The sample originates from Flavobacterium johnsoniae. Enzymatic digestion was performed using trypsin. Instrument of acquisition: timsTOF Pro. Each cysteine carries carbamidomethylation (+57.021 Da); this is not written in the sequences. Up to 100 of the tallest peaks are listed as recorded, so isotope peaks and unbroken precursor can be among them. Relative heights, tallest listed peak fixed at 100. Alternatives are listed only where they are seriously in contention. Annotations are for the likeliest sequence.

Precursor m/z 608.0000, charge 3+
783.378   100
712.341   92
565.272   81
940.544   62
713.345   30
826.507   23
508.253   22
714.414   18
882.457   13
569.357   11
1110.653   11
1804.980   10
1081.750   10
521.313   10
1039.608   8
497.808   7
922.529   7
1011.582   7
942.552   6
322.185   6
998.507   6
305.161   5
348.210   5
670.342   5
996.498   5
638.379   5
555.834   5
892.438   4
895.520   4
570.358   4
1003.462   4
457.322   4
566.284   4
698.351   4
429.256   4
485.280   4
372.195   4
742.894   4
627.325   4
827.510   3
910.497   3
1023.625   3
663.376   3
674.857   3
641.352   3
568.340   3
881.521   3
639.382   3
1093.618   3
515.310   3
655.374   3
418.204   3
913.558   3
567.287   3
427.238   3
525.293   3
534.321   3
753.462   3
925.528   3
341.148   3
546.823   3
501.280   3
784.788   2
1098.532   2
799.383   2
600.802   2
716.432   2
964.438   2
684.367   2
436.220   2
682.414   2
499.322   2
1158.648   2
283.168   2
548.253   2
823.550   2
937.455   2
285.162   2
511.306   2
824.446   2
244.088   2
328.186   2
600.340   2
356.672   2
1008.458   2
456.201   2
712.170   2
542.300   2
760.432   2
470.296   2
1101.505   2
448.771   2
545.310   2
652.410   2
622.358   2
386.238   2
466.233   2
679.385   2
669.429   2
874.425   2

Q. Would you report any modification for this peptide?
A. No.

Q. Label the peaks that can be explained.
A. 322.19 y2 | 508.25 y4 | 565.27 y5 | 712.34 y6 | 356.67 y6²⁺ | 783.38 y7 | 882.46 y8 | 996.50 y9 | 627.33 y12²⁺ | 569.36 b5 | 826.51 b8 | 940.54 b9 | 1039.61 b10 | 1110.65 b11 | 555.83 b11²⁺ | 824.45 b16²⁺ | 305.16 y2-NH3 | 548.25 y5-NH3 | 674.86 y13-H2O²⁺ | 638.38 b6-H2O | 348.21 b7-H2O²⁺ | 922.53 b9-H2O | 511.31 b10-H2O²⁺ | 1093.62 b11-NH3 | 546.82 b11-H2O²⁺ | 328.19 LDV internal | 570.36 b5 isotope | 639.38 b6-H2O isotope | 713.35 y6 isotope | 827.51 b8 isotope

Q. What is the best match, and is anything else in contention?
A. KLDVLSGLNVAFGGEFR
Est. probability: 0.99
Next best: nothing close

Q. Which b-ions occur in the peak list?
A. b5, b8, b9, b10, b11 and b16.